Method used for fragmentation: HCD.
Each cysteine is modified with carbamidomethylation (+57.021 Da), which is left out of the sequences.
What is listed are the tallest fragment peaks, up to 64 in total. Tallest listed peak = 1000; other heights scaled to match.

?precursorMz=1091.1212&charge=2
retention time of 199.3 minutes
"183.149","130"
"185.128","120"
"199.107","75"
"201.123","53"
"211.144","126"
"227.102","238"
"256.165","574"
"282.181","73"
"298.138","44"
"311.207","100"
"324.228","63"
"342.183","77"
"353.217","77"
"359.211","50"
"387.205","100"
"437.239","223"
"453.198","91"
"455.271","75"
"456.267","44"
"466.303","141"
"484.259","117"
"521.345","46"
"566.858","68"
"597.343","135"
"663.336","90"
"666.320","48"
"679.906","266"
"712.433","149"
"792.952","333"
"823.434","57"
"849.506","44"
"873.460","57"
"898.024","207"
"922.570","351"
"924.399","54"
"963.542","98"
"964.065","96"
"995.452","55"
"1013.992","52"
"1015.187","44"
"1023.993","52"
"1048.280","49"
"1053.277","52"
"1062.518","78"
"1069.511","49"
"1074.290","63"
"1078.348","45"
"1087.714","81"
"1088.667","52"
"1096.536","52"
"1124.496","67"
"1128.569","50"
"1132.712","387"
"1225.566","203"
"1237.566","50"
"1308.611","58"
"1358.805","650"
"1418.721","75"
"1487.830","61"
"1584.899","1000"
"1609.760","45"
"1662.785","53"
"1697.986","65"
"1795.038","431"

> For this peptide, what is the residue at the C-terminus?
Arginine, symbol R.

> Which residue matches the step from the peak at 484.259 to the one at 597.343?
The gap amounts to 113.084; the matching residue is leucine or isoleucine (L/I) at residue mass 113.084.

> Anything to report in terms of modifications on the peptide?
Nope.

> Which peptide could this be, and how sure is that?
- ALAMPLPEPEPLPLPLEVVR [0.99]

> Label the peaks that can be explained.
internal PL-CO at 183.15, b2 at 185.13, internal PE-CO at 199.11, internal PL at 211.14, internal PE at 227.10, b3 at 256.17, internal LPL at 324.23, internal MPL at 342.18, a4 at 359.21, b4 at 387.21, internal PLPE at 437.24, internal PEPE at 453.20, a5 at 456.27, b5 at 484.26, y10++ at 566.86, b6 at 597.34, internal PLPEPE at 663.34, y12++ at 679.91, y6 at 712.43, y14++ at 792.95, b8 at 823.43, y16++ at 898.02, y8 at 922.57, y17++ at 963.54, b11-H2O at 1128.57, y10 at 1132.71, y12 at 1358.81, y14 at 1584.90, y15 at 1697.99, y16 at 1795.04

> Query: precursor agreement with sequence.
The calculated value is m/z 1091.1212, and the resulting error is 0.0 ppm.

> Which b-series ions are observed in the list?
b2, b3, b4, b5, b6 and b8.